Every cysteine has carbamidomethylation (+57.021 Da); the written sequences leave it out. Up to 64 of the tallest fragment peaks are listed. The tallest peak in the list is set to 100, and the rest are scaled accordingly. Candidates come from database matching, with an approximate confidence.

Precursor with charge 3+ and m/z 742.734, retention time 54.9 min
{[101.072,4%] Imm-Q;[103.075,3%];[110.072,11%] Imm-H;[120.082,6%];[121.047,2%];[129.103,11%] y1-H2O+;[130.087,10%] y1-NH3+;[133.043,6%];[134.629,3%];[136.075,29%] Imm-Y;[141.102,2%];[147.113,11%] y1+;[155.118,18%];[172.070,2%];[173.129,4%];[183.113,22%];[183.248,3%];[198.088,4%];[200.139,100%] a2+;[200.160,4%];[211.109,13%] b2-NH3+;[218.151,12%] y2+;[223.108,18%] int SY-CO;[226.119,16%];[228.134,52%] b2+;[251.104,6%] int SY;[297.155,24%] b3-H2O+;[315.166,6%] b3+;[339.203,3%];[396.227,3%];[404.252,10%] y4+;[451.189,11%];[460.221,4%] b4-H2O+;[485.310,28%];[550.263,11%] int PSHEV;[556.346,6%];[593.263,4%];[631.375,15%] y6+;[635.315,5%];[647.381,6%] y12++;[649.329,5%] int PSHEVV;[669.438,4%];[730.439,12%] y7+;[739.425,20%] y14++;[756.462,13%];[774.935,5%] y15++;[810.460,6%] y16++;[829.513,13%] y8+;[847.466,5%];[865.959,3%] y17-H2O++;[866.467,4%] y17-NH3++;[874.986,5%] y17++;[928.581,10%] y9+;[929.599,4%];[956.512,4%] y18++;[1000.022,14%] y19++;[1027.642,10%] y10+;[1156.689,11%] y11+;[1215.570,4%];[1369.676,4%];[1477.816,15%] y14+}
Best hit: NLSYEAAPSHEVVVVVQSVAK 99%
Modifications: none
Intensity explained: 72%
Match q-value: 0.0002
From protein: Cadherin-16 (CDH16, O75309)
Residues: 517-537
Organism: Homo sapiens
Observed mass: 2225.180 Da

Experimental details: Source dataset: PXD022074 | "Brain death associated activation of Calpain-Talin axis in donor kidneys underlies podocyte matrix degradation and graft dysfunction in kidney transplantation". Origin (species): Homo sapiens. Recorded for this sample: run type: fraction series; material: kidney cortex biopsy, pooled; fraction: gel slice 07. The protein sample was treated with trypsin for digestion. Instrument: Q Exactive HF.